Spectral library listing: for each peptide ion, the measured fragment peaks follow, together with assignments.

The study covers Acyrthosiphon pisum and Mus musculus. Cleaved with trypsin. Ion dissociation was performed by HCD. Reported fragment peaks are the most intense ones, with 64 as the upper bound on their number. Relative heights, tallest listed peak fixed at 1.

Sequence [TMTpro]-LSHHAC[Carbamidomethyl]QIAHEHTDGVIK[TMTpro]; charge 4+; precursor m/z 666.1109
1432.671(0.03),1322.697(0.03) [b9],1166.578(0.03),1163.489(0.03),1073.627(0.05) [y7],
1010.520(0.02) [b6],971.462(0.03) [b14^2+],947.415(0.04),941.992(0.06) [y14^2+],936.569(0.13) [y6],
906.474(0.05) [y13^2+],850.487(0.02) [b5],835.770(0.06),835.520(0.14) [y5],829.766(0.04),
810.356(0.03),794.902(0.13) [b11^2+],780.905(0.03),779.448(0.05) [b4],754.349(0.03),
739.320(0.02),730.381(0.08) [b10^2+],720.494(0.18) [y4],716.384(0.06),705.887(0.02) [y10^2+],
690.680(0.04),684.677(0.03),681.314(0.04),663.473(0.05) [y3],661.853(0.22) [b9^2+],
660.986(0.03),647.982(0.06) [b14^3+],642.389(0.43) [b3],626.333(0.12) [b8^2+],624.379(0.07) [b3-H2O],
614.395(0.12) [a3],612.336(0.05),575.957(0.05) [b12^3+],569.791(0.15) [b7^2+],566.626(0.05),
564.404(0.29) [y2],555.794(0.04),537.317(0.04) [y7^2+],530.271(0.03) [b11^3+],528.312(0.04) [y7-H2O^2+],
524.287(0.03),514.275(0.03),505.762(0.06) [b6^2+],505.331(0.12) [b2],491.764(0.03),
451.320(0.27) [y1],425.746(0.10) [b5^2+],418.299(0.07) [b1],390.228(0.14) [b4^2+],376.230(0.09),
305.214(0.03) [tag ion],294.198(0.02),267.109(0.05) [HE internal],239.114(0.04) [HT internal],230.170(0.06),
221.103(0.03) [HT-H2O internal],209.103(0.06) [HA internal],181.108(0.03) [HA-CO internal],110.071(1.00) [imm(H)]
How sure: confident

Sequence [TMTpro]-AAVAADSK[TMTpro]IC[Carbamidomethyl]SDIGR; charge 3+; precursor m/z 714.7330
1831.952(0.22),1830.943(0.10),1827.936(0.08),1820.915(0.07),1815.935(0.06),
1597.835(0.09) [y12 isotope],1596.837(0.08) [y12],1339.734(0.08) [y9],1185.616(0.12),1184.615(0.10),
1023.495(0.06),1009.039(0.07),994.538(0.84),994.037(0.55),993.034(0.27),
991.532(0.20),991.027(0.11),985.031(0.07),957.013(0.06),899.988(0.15) [b12^2+ isotope],
899.489(0.11) [b12^2+],884.474(0.08),820.396(0.09) [y7],803.459(0.19) [b6],799.422(0.07),
771.859(0.15),766.409(0.15),757.862(0.20),748.402(0.07),707.313(0.09) [y6],
703.330(0.14),694.321(0.11),676.342(0.15),670.370(0.19) [y9^2+],665.849(0.11),
665.361(0.11),647.350(0.07),617.394(0.11) [b4],578.329(0.07),546.357(0.24) [b3],
465.245(0.12),451.320(0.22),447.289(0.18) [b2],388.288(0.17),376.252(0.18) [b1],
348.257(0.08) [a1],345.225(0.55) [y3],305.215(0.28) [tag ion],296.106(0.14),265.118(0.06),
237.123(0.13),235.119(0.07),232.140(0.07) [y2],230.170(0.32),227.139(0.08),
210.025(0.36),178.053(0.24),175.119(0.34) [y1],160.043(0.07),158.092(0.08) [y1-NH3],
136.076(0.38),120.081(0.34),115.087(0.07),110.071(1.00)
How sure: confident

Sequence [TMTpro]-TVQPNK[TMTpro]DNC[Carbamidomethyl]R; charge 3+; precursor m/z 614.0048
1560.760(0.03),1557.752(0.09),1555.754(0.10),1545.721(0.03),1529.759(0.51),
1527.759(0.47),1525.753(0.09),1523.746(0.03),1517.727(0.16),1510.735(0.09),
1509.736(0.03),1500.706(0.03),1455.716(0.08),1454.717(0.05),1434.744(0.04) [y9],
1335.676(0.05) [y8],1318.651(0.03) [y8-NH3],1279.623(0.04),1236.696(0.06),1235.695(0.05),
1207.618(0.28) [y7],1190.594(0.05) [y7-NH3],1180.557(0.03),1052.499(0.07),1051.499(0.06),
887.493(0.03),856.941(0.05),856.440(0.05),842.943(1.00),842.443(0.75),
841.941(0.17),839.935(0.22),833.932(0.15),833.435(0.05),831.424(0.03),
805.921(0.09),768.399(0.05),759.437(0.04) [PNK[TMTpro]D internal],717.875(0.05) [y9^2+],696.410(0.10) [b7^2+],
668.341(0.03) [y8^2+],660.330(0.03) [y8-NH3^2+ isotope],659.829(0.03) [y8-NH3^2+],633.389(0.21) [b3],608.330(0.03) [precursor-NH3^3+],
605.394(0.03) [a3],604.312(0.10) [y7^2+],564.219(0.04) [y4],542.349(0.03),531.288(0.03),
522.357(0.04),514.262(0.04),505.331(0.14) [b2],449.193(0.39) [y3],432.166(0.04) [y3-NH3],
406.262(0.13) [b1],335.149(0.03) [y2],305.215(0.05) [tag ion],230.170(0.13),210.025(0.21),
178.053(0.10),175.119(0.11) [y1],136.076(0.04),110.071(0.07)
How sure: confident